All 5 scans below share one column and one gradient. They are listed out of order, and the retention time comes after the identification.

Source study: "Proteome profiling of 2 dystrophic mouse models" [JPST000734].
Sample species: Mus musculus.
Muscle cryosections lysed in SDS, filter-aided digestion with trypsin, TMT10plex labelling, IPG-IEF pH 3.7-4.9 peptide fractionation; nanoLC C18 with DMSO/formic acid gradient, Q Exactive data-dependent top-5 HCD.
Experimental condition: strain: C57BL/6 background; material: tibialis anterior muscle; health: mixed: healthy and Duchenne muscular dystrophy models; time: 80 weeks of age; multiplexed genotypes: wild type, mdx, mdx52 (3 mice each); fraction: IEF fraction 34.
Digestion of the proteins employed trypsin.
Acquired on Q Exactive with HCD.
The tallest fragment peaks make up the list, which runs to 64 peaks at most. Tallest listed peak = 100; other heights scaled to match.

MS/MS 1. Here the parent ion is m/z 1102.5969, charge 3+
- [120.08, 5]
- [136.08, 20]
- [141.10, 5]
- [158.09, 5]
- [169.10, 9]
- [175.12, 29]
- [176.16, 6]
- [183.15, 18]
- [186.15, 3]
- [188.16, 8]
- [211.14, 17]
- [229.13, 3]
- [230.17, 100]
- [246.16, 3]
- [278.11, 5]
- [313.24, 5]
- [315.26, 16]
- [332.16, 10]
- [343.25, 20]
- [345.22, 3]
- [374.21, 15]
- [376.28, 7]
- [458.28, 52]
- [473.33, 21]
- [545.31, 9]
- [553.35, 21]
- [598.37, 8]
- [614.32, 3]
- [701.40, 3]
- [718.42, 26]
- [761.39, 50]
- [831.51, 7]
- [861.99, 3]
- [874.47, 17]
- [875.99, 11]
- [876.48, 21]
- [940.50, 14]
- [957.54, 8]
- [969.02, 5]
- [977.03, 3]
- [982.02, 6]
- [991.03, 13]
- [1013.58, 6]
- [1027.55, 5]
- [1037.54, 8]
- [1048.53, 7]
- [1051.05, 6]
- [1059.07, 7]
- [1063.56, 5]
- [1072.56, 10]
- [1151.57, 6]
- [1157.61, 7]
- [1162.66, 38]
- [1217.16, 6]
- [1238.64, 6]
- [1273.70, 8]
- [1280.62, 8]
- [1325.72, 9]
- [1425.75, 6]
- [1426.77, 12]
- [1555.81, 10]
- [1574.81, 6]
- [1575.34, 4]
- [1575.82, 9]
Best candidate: [TMT6plex]-LDSTDIYNELK[TMT6plex]ETYPAYLPLYVAR
Posterior probability: 99%
Lower-ranked matches: none in contention
Peak labels: immonium Y (136.08), int PA-CO (141.10), y1-NH3 (158.09), int PA (169.10), y1 (175.12), int LP-CO (183.15), int LP (211.14), y2-NH3 (229.13), whole tag (230.17), y2 (246.16), int YN (278.11), a1 (315.26), int YPA (332.16), b1 (343.25), y3 (345.22), int YLP (374.21), b2 (458.28), b3 (545.31), y6-NH3 (701.40), y6 (718.42), b5 (761.39), y7 (831.51), b6 (874.47), b11^2 (875.99), b11^2 13C (876.48), b12^2 (940.50), b13-H2O^2 (982.02), b13^2 (991.03), y15^2 (1013.58), b7 (1037.54), b14-H2O^2 (1063.56), b14^2 (1072.56), b8 (1151.57), y10 (1162.66), b9 (1280.62), y11 (1325.72), y12 (1426.77), y13 (1555.81)
Eluted at 59.5 min

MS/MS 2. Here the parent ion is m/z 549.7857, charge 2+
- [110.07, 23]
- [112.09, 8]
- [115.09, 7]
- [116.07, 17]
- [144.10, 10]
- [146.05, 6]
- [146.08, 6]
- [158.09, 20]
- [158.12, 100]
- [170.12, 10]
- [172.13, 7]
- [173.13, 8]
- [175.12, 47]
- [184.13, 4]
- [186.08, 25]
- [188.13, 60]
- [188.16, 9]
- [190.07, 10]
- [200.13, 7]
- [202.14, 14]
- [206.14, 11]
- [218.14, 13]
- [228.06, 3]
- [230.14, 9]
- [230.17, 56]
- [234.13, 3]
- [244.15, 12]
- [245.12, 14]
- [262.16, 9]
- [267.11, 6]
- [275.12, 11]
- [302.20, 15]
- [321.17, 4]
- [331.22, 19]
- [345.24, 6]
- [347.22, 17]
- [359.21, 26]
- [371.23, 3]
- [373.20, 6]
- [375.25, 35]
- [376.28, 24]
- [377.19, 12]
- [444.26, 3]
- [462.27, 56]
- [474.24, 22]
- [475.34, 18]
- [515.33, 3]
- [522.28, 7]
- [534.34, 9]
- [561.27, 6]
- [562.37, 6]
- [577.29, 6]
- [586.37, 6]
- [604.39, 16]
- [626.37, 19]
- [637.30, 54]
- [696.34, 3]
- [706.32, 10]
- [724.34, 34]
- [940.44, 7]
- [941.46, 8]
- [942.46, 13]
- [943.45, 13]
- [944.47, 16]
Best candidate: [TMT6plex]-EYDSISR
Posterior probability: 98%
Lower-ranked matches: none in contention
Peak labels: immonium R-NH3 (112.09), y1-NH3 (158.09), y1 (175.12), whole tag (230.17), y2-NH3 (245.12), a1 (331.22), b1 (359.21), y4-H2O (444.26), y4 (462.27), b2 (522.28), y5 (577.29), b3 (637.30), a4 (696.34), b4-H2O (706.32), b4 (724.34)
Eluted at 22.7 min

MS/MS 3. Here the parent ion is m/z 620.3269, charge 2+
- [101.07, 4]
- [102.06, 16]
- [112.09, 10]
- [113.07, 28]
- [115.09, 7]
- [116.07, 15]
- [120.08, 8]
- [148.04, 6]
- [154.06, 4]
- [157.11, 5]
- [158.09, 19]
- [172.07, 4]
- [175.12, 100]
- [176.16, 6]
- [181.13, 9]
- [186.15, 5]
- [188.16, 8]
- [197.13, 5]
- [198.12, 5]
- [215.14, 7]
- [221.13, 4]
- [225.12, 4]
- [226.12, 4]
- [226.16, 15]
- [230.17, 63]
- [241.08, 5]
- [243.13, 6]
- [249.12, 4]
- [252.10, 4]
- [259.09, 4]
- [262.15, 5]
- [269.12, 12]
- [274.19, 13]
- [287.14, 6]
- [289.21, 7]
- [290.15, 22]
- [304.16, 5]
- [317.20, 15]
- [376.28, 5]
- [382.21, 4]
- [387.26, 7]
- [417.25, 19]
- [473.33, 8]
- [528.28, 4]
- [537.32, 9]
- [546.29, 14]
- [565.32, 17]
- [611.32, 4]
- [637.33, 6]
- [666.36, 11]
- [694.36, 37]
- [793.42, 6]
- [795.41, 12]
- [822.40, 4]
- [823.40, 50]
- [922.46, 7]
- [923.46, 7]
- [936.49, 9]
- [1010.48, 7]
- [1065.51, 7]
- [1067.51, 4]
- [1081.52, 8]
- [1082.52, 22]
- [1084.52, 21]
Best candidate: [TMT6plex]-STFEELER
Posterior probability: 99%
Lower-ranked matches: none in contention
Peak labels: immonium E (102.06), immonium R-NH3 (112.09), immonium F (120.08), y1-H2O (157.11), y1-NH3 (158.09), y1 (175.12), int EL-CO (215.14), int TF-CO (221.13), int EL-H2O (225.12), whole tag (230.17), int EE-H2O (241.08), int EL (243.13), int TF (249.12), int EE (259.09), y2-NH3 (287.14), a1 (289.21), y2 (304.16), b1 (317.20), y3 (417.25), y4-H2O (528.28), a3 (537.32), y4 (546.29), b3 (565.32), p-H2O^2 (611.32), a4 (666.36), b4 (694.36), a5 (795.41), y6 (822.40), b5 (823.40), b6 (936.49)
Eluted at 34.8 min

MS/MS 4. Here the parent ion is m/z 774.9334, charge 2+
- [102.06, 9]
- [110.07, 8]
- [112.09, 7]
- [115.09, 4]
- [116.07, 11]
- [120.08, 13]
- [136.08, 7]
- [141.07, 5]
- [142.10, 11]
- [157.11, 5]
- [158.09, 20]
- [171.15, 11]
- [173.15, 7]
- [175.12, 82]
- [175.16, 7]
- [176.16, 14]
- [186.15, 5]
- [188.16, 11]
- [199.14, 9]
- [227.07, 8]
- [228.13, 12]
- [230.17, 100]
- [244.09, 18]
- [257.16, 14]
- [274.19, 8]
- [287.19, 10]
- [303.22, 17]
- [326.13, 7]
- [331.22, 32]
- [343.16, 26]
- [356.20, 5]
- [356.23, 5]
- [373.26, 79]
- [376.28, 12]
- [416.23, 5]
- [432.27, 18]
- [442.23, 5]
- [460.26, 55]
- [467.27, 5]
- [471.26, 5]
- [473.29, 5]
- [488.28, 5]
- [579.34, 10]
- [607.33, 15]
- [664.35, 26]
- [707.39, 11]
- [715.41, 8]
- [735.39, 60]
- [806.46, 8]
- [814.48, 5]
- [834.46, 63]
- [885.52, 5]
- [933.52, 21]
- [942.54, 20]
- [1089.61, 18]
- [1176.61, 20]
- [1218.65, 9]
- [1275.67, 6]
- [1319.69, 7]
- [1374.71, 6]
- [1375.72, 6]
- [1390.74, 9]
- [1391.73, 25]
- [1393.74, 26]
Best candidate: [TMT6plex]-TEFGAVVQDVVR
Posterior probability: 99%
Lower-ranked matches: none in contention
Peak labels: immonium E (102.06), immonium R-NH3 (112.09), immonium F (120.08), y1-H2O (157.11), y1-NH3 (158.09), int VV-CO (171.15), y1 (175.12), int VV (199.14), int VQ (228.13), whole tag (230.17), int QD (244.09), y2-NH3 (257.16), y2 (274.19), a1 (303.22), b1 (331.22), int VQD (343.16), y3-NH3 (356.23), y3 (373.26), a2 (432.27), int VVQD (442.23), b2 (460.26), y4-NH3 (471.26), y4 (488.28), a3 (579.34), b3 (607.33), b4 (664.35), a5 (707.39), y6 (715.41), b5 (735.39), a6 (806.46), y7 (814.48), b6 (834.46), y8 (885.52), b7 (933.52), y9 (942.54), y10 (1089.61), b9 (1176.61), y11 (1218.65), b10 (1275.67)
Eluted at 50.0 min

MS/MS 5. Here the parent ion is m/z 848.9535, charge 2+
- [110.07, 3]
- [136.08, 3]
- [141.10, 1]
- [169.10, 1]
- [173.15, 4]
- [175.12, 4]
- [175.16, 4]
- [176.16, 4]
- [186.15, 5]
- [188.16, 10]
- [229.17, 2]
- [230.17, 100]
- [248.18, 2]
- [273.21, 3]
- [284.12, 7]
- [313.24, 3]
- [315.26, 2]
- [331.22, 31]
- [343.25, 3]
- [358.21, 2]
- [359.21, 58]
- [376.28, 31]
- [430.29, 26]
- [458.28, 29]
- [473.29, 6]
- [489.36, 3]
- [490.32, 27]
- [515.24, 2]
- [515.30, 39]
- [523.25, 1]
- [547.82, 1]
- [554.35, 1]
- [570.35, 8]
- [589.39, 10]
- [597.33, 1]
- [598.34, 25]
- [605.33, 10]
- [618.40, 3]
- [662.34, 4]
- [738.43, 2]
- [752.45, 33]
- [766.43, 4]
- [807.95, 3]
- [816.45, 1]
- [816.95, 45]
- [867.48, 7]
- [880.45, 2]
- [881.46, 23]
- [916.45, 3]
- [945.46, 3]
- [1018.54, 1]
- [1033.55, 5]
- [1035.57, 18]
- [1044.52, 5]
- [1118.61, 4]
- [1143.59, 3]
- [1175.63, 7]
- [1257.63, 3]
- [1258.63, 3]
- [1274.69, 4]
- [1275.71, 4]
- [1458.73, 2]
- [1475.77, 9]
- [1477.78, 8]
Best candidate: [TMT6plex]-EVGM[Oxidation]PADYVNK[TMT6plex]
Posterior probability: 99%
Lower-ranked matches: none in contention
Peak labels: immonium Y (136.08), int PA-CO (141.10), int PA (169.10), whole tag (230.17), int PAD (284.12), a1 (331.22), b1 (359.21), y1 (376.28), a2 (430.29), b2 (458.28), y2-NH3 (473.29), y2 (490.32), b3 (515.30), y3 (589.39), b4-CH4SO (598.34), b4 (662.34), y4 (752.45), b6-CH4SO (766.43), p-CH4SO^2 (816.95), y5 (867.48), b7-CH4SO (881.46), b7 (945.46), y7-NH3 (1018.54), y7 (1035.57), b8-CH4SO (1044.52), y8-CH4SO (1118.61), b9-CH4SO (1143.59), y9-CH4SO (1175.63), b10-CH4SO (1257.63), b10-CH4SO 13C (1258.63), y10-CH4SO (1274.69)
Eluted at 35.6 min